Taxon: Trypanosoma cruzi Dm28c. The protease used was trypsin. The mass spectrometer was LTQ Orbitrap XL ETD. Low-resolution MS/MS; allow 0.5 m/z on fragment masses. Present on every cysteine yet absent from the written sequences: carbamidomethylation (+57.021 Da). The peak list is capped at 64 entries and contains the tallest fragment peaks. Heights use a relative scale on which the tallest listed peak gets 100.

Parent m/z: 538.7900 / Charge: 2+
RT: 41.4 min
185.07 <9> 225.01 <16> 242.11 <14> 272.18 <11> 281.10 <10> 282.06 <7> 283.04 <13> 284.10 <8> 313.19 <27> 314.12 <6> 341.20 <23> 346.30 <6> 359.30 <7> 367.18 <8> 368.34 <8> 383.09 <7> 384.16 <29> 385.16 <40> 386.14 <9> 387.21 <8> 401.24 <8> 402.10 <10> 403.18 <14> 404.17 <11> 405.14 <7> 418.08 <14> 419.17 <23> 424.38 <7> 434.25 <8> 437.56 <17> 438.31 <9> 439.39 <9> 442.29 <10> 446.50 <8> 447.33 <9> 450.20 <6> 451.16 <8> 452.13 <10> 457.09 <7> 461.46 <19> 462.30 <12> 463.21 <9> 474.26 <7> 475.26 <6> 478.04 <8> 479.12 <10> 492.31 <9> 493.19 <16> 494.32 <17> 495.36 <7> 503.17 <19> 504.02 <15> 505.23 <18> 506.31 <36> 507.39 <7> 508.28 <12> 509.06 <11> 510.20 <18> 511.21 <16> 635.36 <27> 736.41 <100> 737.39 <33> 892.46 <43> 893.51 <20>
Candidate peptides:
  ALGVTESFPR (prob. 99%)
Modifications: none; Molecular formula: C48H77N13O15; Matched intensity: 42%; Protein match: Putative chaperone DNAJ protein (TCDM_04677, V5DH06); Location: 177-186; Neutral mass: 1075.565 Da; Order taken from the database: A1-L2, P9-R10
Annotated peaks:
| m/z | ion |
|---|---|
| 185.07 | b_2 |
| 242.11 | b_3 |
| 272.18 | y_2 |
| 313.19 | a_4 |
| 341.20 | b_4 |
| 401.24 | y_3-H2O |
| 419.17 | y_3 |
| 424.38 | b_5-H2O |
| 442.29 | b_5 |
| 506.31 | y_4 |
| 507.39 | y_4 isotope |
| 635.36 | y_5 |
| 736.41 | y_6 |
| 737.39 | y_6 isotope |
| 892.46 | y_8 |
| 893.51 | y_8 isotope |